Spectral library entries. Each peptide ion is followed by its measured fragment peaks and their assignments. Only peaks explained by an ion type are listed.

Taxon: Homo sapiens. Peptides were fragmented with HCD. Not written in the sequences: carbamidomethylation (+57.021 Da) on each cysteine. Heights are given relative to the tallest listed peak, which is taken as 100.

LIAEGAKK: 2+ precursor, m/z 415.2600
199.1809; 100% <a2+>
603.3475; 85% <y6+>
129.1027; 33% <y1-H2O+>
227.1757; 22% <b2+>
403.2667; 20% <y4+>
329.1464; 11% <internal-AEGA>
716.4319; 9% <y7+>
532.3109; 9% <y5+>
275.2083; 8% <y2+>
258.1080; 7% <internal-AEG>
257.1615; 5% <internal-GAK>
200.1395; 3% <internal-AK>
585.3367; 3% <y6-H2O+>
147.1134; 3% <y1+>
201.0870; 2% <internal-AE>
257.1986; 2% <y2-H2O+>
130.0869; 2% <y1-NH3+>
514.2967; 2% <y5-H2O+>
346.2475; 2% <y3+>
185.1276; 1% <internal-IA>
Estimated confidence: almost certain, 99%

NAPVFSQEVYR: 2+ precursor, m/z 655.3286
563.2904; 100% <y9++ iso1>
562.7891; 82% <y9++>
928.4501; 25% <y7+>
1125.5737; 19% <y9+ iso1>
1124.5720; 18% <y9+>
158.0921; 16% <a2+>
197.1281; 15% <internal-PV>
169.1332; 13% <internal-PV-CO>
781.3820; 12% <y6+>
186.0870; 11% <b2+>
283.1393; 6% <b3+>
1027.5176; 5% <y8+>
598.8096; 4% <y10++ iso1>
338.1818; 4% <y2+>
344.1965; 4% <internal-PVF>
598.3062; 4% <y10++>
694.3511; 3% <y5+>
437.2504; 2% <y3+>
175.1188; 2% <y1+>
566.2941; 2% <y4+>
382.2063; 2% <b4+>
529.2764; 2% <b5+>
553.7823; 2% <y9-H2O++>
266.1122; 2% <b3-NH3+>
365.1809; 1% <b4-NH3+>
354.2131; 1% <a4+>
464.7300; 1% <y7++>
Estimated confidence: almost certain, 99%